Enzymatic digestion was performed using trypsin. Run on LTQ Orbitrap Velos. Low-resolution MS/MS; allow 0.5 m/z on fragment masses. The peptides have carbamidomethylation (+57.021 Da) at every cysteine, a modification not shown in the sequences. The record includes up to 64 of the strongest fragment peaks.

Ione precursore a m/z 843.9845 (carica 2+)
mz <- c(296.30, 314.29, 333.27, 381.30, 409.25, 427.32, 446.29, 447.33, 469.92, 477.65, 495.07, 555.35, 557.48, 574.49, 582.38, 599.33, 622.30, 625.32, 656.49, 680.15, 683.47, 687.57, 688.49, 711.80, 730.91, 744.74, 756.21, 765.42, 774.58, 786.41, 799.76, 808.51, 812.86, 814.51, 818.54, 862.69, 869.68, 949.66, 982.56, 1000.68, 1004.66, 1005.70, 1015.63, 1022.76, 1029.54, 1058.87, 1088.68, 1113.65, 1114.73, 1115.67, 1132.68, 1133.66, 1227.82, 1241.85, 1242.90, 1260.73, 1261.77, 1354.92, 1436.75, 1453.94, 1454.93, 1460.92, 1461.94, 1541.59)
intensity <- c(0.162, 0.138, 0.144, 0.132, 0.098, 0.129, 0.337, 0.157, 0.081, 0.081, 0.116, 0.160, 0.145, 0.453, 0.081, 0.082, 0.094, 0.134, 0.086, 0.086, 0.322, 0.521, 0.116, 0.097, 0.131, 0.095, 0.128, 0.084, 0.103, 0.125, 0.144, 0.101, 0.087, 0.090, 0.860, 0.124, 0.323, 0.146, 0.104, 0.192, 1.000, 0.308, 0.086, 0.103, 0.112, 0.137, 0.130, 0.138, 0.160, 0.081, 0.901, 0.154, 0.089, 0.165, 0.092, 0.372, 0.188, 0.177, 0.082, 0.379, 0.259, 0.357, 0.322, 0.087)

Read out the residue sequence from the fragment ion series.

For the precursor at m/z 843.9845 in charge state 2+, the neutral mass is 1685.954 Da.

y ladder from the C-terminus, baseline water + proton = 19.018:
y(n) 333.27: +314.25 = possibly K/Q + W
y(n) 446.29: +113.02 = L/I
y(n) 574.49: +128.20 = K/Q
y(n) 687.57: +113.08 = L/I
y(n) 818.54: +130.97 = M
y(n) 1004.66: +186.12 = W
y(n) 1132.68: +128.02 = K/Q
y(n) 1260.73: +128.05 = K/Q
y(n) 1460.92: +200.19 = possibly A + E, or L/I + S, or T + V
Going from the last y ion to the whole peptide (MH+): 226.04 = possibly E + P, or L/I + L/I

b fragments, read from the N-terminus, starting with one proton (1.007):
b(n) 314.29: +313.28 = an unresolved gap
b(n) 427.32: +113.03 = L/I
b(n) 555.35: +128.03 = K/Q
b(n) 683.47: +128.12 = K/Q
b(n) 869.68: +186.21 = W
b(n) 1000.68: +131.00 = M
b(n) 1113.65: +112.97 = L/I
b(n) 1241.85: +128.20 = K/Q
b(n) 1354.92: +113.07 = L/I
b(n) 1453.94: +99.02 = V
MH+ - H2O - last b ion: 215.01 = possibly K/Q + S, or N + T

The complement of y 1460.92 lies 87.24 from b 314.29: S

Partial sequence: [226.04]SL(K/Q)(K/Q)WML(K/Q)LV[215.01]. L stands for leucine or isoleucine, which have the same mass.

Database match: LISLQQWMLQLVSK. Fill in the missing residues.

LI accounts for the 226.04 gap (calc. 226.168).
SK accounts for the 215.01 gap (calc. 215.127).
Total: 1685.954 Da calculated, 1685.954 Da from the precursor.

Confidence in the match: very high
What each peak is: 333.27 is y3, 446.29 is y4, 574.49 is y5, 687.57 is y6, 818.54 is y7, 1004.66 is y8, 1132.68 is y9, 1260.73 is y10, 1460.92 is y12, 730.91 is y12++, 314.29 is b3, 427.32 is b4, 555.35 is b5, 683.47 is b6, 869.68 is b7, 1000.68 is b8, 1113.65 is b9, 1241.85 is b10, 1354.92 is b11, 1453.94 is b12, 557.48 is y5-NH3, 1114.73 is y9-H2O, 296.30 is b3-H2O, 982.56 is b8-H2O, 688.49 is y6 M+1, 1005.70 is y8 M+1, 1133.66 is y9 M+1, 1242.90 is b10 M+1, 1261.77 is y10 M+1, 1454.93 is b12 M+1, 1461.94 is y12 M+1